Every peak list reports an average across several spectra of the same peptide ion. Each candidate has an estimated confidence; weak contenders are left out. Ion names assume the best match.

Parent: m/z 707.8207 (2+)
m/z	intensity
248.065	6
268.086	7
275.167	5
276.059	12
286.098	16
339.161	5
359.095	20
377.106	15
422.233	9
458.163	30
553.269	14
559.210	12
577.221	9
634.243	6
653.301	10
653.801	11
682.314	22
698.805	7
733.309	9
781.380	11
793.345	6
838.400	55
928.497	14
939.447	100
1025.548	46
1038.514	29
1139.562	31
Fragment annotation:
| m/z | ion |
|---|---|
| 275.167 | y2 +QK |
| 422.233 | y3 +F |
| 553.269 | y4 +M |
| 682.314 | y5 +E |
| 781.380 | y6 +V |
| 838.400 | y7 +G |
| 939.447 | y8 +T |
| 1038.514 | y9 +V |
| 1139.562 | y10 +T |
| 276.059 | b2 +N(+0.98)C(+57.02) |
| 377.106 | b3 +T |
| 577.221 | b5 +VT |
| 634.243 | b6 +G |
| 733.309 | b7 +V |
| 359.095 | b3-H2O |
| 458.163 | b4-H2O |
| 559.210 | b5-H2O |
| 248.065 | a2 |
| 698.805 | precursor-H2O^2+ |
Possible peptides:
#1 N(+0.98)C(+57.02)TVTGVEMFQK | secure, 99%
PTMs: deamidation on N1 and carbamidomethylation on C2
Formula: C59H95N15O21S2

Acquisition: The sample comes from Zea mays. Which fragmentation method? CID.